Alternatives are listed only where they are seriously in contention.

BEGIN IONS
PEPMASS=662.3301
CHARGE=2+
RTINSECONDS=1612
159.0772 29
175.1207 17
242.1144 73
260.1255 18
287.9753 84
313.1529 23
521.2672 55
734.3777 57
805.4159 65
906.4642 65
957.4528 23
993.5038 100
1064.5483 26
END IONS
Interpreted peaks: 159.0772 [b(2)]; 175.1207 [y(1)]; 242.1144 [b(3)-18]; 260.1255 [b(3)]; 313.1529 [b(4)-18]; 521.2672 [y(5)]; 734.3777 [y(7)]; 805.4159 [y(8)]; 906.4642 [y(9)]; 993.5038 [y(10)]; 1064.5483 [y(11)]
Best candidate: SATASTANVSTASR
Est. probability: 99%
Modified residues: none; Elemental formula: C51H90N18O23; Monoisotopic mass: 1322.6426 Da; Precursor mass error: +2.3 ppm; Cleavages seen: 8 of 13; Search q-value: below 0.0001; Neutral mass: 1322.646 Da; Stretches of unproven order: S1-A2, N8-V9, S10-S13

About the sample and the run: Protein cleavage by trypsin. Instrument: Q Exactive.